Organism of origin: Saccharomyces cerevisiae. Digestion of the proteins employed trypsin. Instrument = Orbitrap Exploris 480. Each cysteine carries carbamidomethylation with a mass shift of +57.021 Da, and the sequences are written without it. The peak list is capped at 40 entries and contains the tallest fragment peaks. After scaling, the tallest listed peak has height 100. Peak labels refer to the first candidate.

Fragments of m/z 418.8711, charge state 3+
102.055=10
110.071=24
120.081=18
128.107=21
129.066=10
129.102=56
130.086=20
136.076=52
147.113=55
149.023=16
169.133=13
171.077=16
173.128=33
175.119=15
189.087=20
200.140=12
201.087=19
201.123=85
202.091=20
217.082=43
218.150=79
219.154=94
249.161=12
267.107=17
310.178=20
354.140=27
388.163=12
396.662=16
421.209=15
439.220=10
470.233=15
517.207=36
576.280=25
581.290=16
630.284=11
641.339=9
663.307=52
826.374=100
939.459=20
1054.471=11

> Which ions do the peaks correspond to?
147.113 is y(1) +K, 310.178 is y(2) +Y, 439.220 is y(3) +E, 576.280 is y(4) +H, 663.307 is y(5) +S, 826.374 is y(6) +Y, 939.459 is y(7) +I, 470.233 is y(7) 2+, 201.123 is b(2) +VT, 129.102 is y(1)-H2O, 130.086 is y(1)-NH3, 421.209 is y(3)-H2O, 173.128 is a(2), 189.087 is internal-TD-CO, 217.082 is internal-TD, 267.107 is internal-HE, 354.140 is internal-SHE, 388.163 is internal-YSH, 517.207 is internal-YSHE, 102.055 is E immonium, 110.071 is H immonium, 136.076 is Y immonium

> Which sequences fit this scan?
VTDIYSHEYK [firm]